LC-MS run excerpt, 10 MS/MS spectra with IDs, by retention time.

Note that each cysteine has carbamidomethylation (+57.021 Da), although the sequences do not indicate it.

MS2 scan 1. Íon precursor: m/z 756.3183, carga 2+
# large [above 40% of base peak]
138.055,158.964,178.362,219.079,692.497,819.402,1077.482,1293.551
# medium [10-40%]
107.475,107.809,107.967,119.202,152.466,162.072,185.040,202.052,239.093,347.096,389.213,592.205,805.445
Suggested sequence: AM(ox)SEEESNSAANQK, very likely, 90%
Modifications: oxidation on M2
Monoisotopic mass: 1510.6206 Da
Precursor error: +1.0 ppm
Backbone bonds with an ion: 4 of 13
Protein match: Sec-independent protein translocase protein TatA (tatA, P57051)
Observed mass: 1510.622 Da
Peak assignments: [(389.213, "y3 +NQK"), (819.402, "y8"), (1077.482, "y10 +EE"), (1293.551, "y12 +SE"), (219.079, "b2 +AM(ox)")]

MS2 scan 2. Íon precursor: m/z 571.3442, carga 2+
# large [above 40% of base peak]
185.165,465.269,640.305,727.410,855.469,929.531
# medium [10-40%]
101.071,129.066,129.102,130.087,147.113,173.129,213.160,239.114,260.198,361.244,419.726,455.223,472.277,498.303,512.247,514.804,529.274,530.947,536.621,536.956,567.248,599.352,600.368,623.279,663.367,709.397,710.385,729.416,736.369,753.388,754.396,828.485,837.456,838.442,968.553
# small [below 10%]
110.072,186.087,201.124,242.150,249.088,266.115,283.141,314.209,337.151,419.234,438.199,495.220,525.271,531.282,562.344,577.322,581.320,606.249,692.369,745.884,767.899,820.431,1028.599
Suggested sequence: IVTVEKPVEK, near certain, 99%
Modifications: none
Monoisotopic mass: 1140.6754 Da
Precursor error: -1.4 ppm
Backbone bonds with an ion: 7 of 9
Protein match: DUF2760 domain-containing protein (VC_1375, Q9KS84)
Observed mass: 1140.674 Da
Peak assignments: [(147.113, "y1 +K"), (472.277, "y4 +PVE"), (600.368, "y5 +K"), (729.416, "y6 +E"), (828.485, "y7 +V"), (929.531, "y8 +T"), (465.269, "y8^2"), (1028.599, "y9 +V"), (514.804, "y9^2"), (213.160, "b2 +IV"), (314.209, "b3 +T"), (129.102, "y1-18"), (130.087, "y1-17"), (185.165, "a2"), (562.344, "prec-18^2")]

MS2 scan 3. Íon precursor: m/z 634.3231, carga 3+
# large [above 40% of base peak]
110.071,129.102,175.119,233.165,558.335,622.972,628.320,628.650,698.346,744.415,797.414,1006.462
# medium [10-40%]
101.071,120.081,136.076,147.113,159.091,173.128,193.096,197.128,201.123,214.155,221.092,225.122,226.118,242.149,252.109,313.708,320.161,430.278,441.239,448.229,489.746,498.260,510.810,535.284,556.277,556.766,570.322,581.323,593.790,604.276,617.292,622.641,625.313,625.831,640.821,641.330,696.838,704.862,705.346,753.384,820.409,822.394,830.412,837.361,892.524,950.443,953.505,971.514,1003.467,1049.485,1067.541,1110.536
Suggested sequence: QINHQAVDNHWQALAR, near certain, 99%
Modifications: none
Monoisotopic mass: 1899.9452 Da
Precursor error: +1.2 ppm
Backbone bonds with an ion: 10 of 15
Protein match: Uncharacterized protein (VC_1492, Q9KRZ1)
Observed mass: 1899.947 Da
Peak assignments: [(175.119, "y1 +R"), (430.278, "y4 +ALA"), (558.335, "y5 +Q"), (744.415, "y6 +W"), (441.239, "y7^2 +H"), (498.260, "y8^2 +N"), (1110.536, "y9 +D"), (640.821, "y11^2 +AV"), (704.862, "y12^2 +Q"), (830.412, "y14^2 +NH"), (242.149, "b2 +QI"), (489.746, "y8-17^2"), (225.122, "b2-17"), (604.276, "b5-17"), (1003.467, "b9-17"), (101.071, "a1"), (214.155, "a2"), (628.320, "prec-18^3"), (628.650, "prec-17^3"), (110.071, "immonium H"), (159.091, "immonium W")]

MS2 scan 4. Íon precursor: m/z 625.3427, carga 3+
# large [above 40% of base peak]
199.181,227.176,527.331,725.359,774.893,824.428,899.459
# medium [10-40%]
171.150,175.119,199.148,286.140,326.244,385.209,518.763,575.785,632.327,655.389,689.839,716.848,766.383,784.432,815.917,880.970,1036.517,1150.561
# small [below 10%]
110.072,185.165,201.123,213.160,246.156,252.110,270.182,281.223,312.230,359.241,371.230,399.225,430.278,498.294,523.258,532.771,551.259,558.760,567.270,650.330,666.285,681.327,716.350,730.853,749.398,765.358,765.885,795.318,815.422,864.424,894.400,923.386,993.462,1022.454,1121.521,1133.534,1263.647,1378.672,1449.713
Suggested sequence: ILVVADINHDEQPALAR, near certain, 99%
Modifications: none
Monoisotopic mass: 1873.0058 Da
Precursor error: +0.3 ppm
Backbone bonds with an ion: 16 of 16
Protein match: UspA domain-containing protein (VC_1433, Q9KS28)
Observed mass: 1873.006 Da
Peak assignments: [(175.119, "y1 +R"), (246.156, "y2 +A"), (359.241, "y3 +L"), (430.278, "y4 +A"), (527.331, "y5 +P"), (655.389, "y6 +Q"), (784.432, "y7 +E"), (899.459, "y8 +D"), (1036.517, "y9 +H"), (518.763, "y9^2"), (1150.561, "y10 +N"), (575.785, "y10^2"), (1263.647, "y11 +I"), (632.327, "y11^2"), (1378.672, "y12 +D"), (689.839, "y12^2"), (1449.713, "y13 +A"), (725.359, "y13^2"), (774.893, "y14^2 +V"), (824.428, "y15^2 +V"), (880.970, "y16^2 +L"), (227.176, "b2 +IL"), (326.244, "b3 +V"), (1133.534, "y10-17"), (567.270, "y10-17^2"), (681.327, "y12-17^2"), (716.350, "y13-18^2"), (716.848, "y13-17^2"), (765.885, "y14-18^2"), (766.383, "y14-17^2"), (815.422, "y15-18^2"), (815.917, "y15-17^2"), (199.181, "a2"), (185.165, "LV-28 internal"), (213.160, "LV internal"), (252.110, "NH internal"), (270.182, "VVA internal"), (286.140, "VAD internal"), (312.230, "LVV internal"), (385.209, "VVAD internal"), (399.225, "VADI internal"), (110.072, "immonium H")]

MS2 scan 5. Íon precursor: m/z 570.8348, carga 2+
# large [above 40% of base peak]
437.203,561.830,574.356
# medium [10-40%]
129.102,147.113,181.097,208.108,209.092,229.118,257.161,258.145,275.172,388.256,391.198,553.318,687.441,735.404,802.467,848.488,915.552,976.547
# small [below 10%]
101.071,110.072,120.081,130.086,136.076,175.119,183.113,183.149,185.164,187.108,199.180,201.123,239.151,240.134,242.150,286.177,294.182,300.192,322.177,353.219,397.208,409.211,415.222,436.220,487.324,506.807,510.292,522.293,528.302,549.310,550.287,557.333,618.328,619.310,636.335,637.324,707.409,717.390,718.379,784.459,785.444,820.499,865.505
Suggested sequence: QPLDISVLQK, near certain, 99%
Modifications: none
Monoisotopic mass: 1139.6550 Da
Precursor error: +0.0 ppm
Backbone bonds with an ion: 9 of 9
Protein match: Type II secretion system protein C (epsC, P45777)
Observed mass: 1139.655 Da
Peak assignments: [(147.113, "y1 +K"), (275.172, "y2 +Q"), (388.256, "y3 +L"), (487.324, "y4 +V"), (574.356, "y5 +S"), (687.441, "y6 +I"), (802.467, "y7 +D"), (915.552, "y8 +L"), (506.807, "y9^2 +P"), (129.102, "y1-18"), (130.086, "y1-17"), (257.161, "y2-18"), (258.145, "y2-17"), (557.333, "y5-17"), (784.459, "y7-18"), (785.444, "y7-17"), (208.108, "b2-18"), (209.092, "b2-17"), (322.177, "b3-17"), (436.220, "b4-18"), (437.203, "b4-17"), (550.287, "b5-17"), (636.335, "b6-18"), (637.324, "b6-17"), (735.404, "b7-18"), (848.488, "b8-18"), (976.547, "b9-18"), (101.071, "a1"), (561.830, "prec-18^2"), (183.113, "IS-18 internal"), (187.108, "SV internal"), (201.123, "IS internal"), (229.118, "LD internal"), (242.150, "LQ internal"), (300.192, "ISV internal"), (415.222, "DISV internal")]

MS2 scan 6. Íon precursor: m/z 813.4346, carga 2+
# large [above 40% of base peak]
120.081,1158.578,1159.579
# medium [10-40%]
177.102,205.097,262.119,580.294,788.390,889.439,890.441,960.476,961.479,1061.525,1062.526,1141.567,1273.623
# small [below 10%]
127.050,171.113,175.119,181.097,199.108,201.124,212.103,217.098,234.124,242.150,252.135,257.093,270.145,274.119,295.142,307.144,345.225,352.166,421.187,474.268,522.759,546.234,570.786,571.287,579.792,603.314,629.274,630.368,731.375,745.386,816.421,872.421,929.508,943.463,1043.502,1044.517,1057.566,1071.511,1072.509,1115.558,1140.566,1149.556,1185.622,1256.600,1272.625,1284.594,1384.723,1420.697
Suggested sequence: LQAQQQLADVINER, very likely, 90%
Modifications: none
Monoisotopic mass: 1624.8533 Da
Precursor error: +0.8 ppm
Backbone bonds with an ion: 7 of 13
Protein match: Uroporphyrin-III C-methyltransferase, putative (VC_0118, Q9KVM3)
Observed mass: 1624.855 Da
Peak assignments: [(175.119, "y1 +R"), (745.386, "y6"), (816.421, "y7 +A"), (929.508, "y8 +L"), (1057.566, "y9 +Q"), (1185.622, "y10 +Q"), (1384.723, "y12 +AQ"), (242.150, "b2 +LQ")]

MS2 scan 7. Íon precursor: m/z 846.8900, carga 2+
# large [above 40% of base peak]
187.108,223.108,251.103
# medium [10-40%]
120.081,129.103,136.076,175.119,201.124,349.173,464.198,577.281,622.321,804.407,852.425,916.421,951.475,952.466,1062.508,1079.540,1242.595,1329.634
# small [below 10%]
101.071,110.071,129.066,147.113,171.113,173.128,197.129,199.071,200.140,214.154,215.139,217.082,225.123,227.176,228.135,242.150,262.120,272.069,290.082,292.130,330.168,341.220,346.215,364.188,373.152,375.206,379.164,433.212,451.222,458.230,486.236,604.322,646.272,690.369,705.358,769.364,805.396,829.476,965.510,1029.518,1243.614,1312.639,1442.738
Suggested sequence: ECFNLIFM(ox)PGFSSK, very likely, 90%
Modifications: oxidation on M8
Monoisotopic mass: 1691.7688 Da
Precursor error: -2.0 ppm
Backbone bonds with an ion: 6 of 13
Protein match: Chemotaxis protein CheA (VC_2063, Q9KQD7)
Observed mass: 1691.765 Da
Peak assignments: [(147.113, "y1 +K"), (622.321, "y6"), (769.364, "y7 +M(ox)"), (916.421, "y8 +F"), (1029.518, "y9 +I"), (290.082, "b2 +EC"), (129.103, "y1-18"), (451.222, "y4-17"), (705.358, "y7-64"), (852.425, "y8-64"), (965.510, "y9-64"), (272.069, "b2-18"), (646.272, "b5-18"), (120.081, "immonium F")]

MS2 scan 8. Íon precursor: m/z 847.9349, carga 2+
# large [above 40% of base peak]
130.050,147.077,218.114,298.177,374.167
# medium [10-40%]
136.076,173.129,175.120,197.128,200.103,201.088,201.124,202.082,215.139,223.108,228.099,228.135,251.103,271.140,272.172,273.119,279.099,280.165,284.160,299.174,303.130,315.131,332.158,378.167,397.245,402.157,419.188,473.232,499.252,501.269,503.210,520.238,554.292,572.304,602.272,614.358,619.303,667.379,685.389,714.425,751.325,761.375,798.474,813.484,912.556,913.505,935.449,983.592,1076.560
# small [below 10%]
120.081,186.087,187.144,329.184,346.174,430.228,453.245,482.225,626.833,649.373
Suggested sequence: ITTVQAAIDYVTSNAQ, near certain, 99%
Modifications: none
Monoisotopic mass: 1693.8523 Da
Precursor error: +1.7 ppm
Backbone bonds with an ion: 11 of 15
Protein match: Acyl carrier protein (acpP, Q9KQH8)
Observed mass: 1693.855 Da
Peak assignments: [(147.077, "y1 +Q"), (218.114, "y2 +A"), (332.158, "y3 +N"), (419.188, "y4 +S"), (520.238, "y5 +T"), (619.303, "y6 +V"), (215.139, "b2 +IT"), (614.358, "b6"), (685.389, "b7 +A"), (798.474, "b8 +I"), (913.505, "b9 +D"), (1076.560, "b10 +Y"), (130.050, "y1-17"), (200.103, "y2-18"), (201.088, "y2-17"), (315.131, "y3-17"), (402.157, "y4-17"), (503.210, "y5-17"), (602.272, "y6-17"), (197.128, "b2-18"), (298.177, "b3-18"), (397.245, "b4-18"), (667.379, "b7-18"), (187.144, "a2"), (173.129, "TV-28 internal"), (186.087, "NA internal"), (201.124, "TV internal"), (202.082, "SN internal"), (228.135, "VQ internal"), (251.103, "DY-28 internal"), (271.140, "QAA internal"), (273.119, "SNA internal"), (279.099, "DY internal"), (299.174, "VQA internal"), (303.130, "TSN internal"), (329.184, "TVQ internal"), (374.167, "TSNA internal"), (378.167, "DYV internal"), (430.228, "TTVQ internal"), (136.076, "immonium Y")]

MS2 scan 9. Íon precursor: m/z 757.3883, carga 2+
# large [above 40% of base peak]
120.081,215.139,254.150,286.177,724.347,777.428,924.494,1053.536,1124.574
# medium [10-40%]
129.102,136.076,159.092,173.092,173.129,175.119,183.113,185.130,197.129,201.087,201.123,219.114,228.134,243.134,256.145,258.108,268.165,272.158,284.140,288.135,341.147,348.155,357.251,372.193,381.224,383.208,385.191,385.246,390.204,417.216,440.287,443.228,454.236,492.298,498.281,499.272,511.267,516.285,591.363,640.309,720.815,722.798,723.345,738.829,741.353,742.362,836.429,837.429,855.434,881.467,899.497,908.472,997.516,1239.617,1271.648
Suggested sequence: ELFAEFGEVFAVR, near certain, 99%
Modifications: none
Monoisotopic mass: 1512.7613 Da
Precursor error: +0.5 ppm
Backbone bonds with an ion: 8 of 12
Protein match: RNA-binding protein (VC_0159, Q9KVI6)
Observed mass: 1512.762 Da
Peak assignments: [(175.119, "y1 +R"), (492.298, "y4 +FAV"), (591.363, "y5 +V"), (777.428, "y7 +GE"), (924.494, "y8 +F"), (1053.536, "y9 +E"), (1124.574, "y10 +A"), (1271.648, "y11 +F"), (243.134, "b2 +EL"), (390.204, "b3 +F"), (454.236, "y8-17^2"), (372.193, "b3-18"), (443.228, "b4-18"), (215.139, "a2"), (348.155, "FAE internal"), (120.081, "immonium F")]

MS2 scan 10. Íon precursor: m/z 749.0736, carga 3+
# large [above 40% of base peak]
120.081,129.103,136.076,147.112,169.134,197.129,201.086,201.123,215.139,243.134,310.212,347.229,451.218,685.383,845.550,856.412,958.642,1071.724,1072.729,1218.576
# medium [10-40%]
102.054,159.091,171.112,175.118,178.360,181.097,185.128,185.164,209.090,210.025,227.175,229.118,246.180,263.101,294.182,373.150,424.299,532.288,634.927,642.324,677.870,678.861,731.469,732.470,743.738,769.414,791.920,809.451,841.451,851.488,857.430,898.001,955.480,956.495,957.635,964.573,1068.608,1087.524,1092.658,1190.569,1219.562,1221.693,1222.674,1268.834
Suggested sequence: (pyro)-QPLELVDM(ox)VEKLDLYITVK, near certain, 99%
Modifications: cyclisation to pyroglutamate on the N-terminus and oxidation on M8
Monoisotopic mass: 2244.1963 Da
Precursor error: +1.2 ppm
Backbone bonds with an ion: 11 of 18
Protein match: Small ribosomal subunit protein uS9 (rpsI, Q9KUF0)
Observed mass: 2244.199 Da
Peak assignments: [(147.112, "y1 +K"), (246.180, "y2 +V"), (347.229, "y3 +T"), (851.488, "y7"), (964.573, "y8 +L"), (1092.658, "y9 +K"), (1221.693, "y10 +E"), (791.920, "y13^2 +DM(ox)V"), (841.451, "y14^2 +V"), (898.001, "y15^2 +L"), (209.090, "b2 +(pyro)-QP"), (451.218, "b4 +LE"), (129.103, "y1-18"), (809.451, "y14-64^2"), (181.097, "a2"), (294.182, "a3"), (102.054, "immonium E"), (136.076, "immonium Y")]

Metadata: The sample was obtained from Vibrio cholerae O1 biovar El Tor str. N16961. Conditions of this sample: strain: N16961; material: membrane fraction; fraction: gel band 10. The digesting enzyme was trypsin. Acquisition instrument: Orbitrap Fusion Lumos.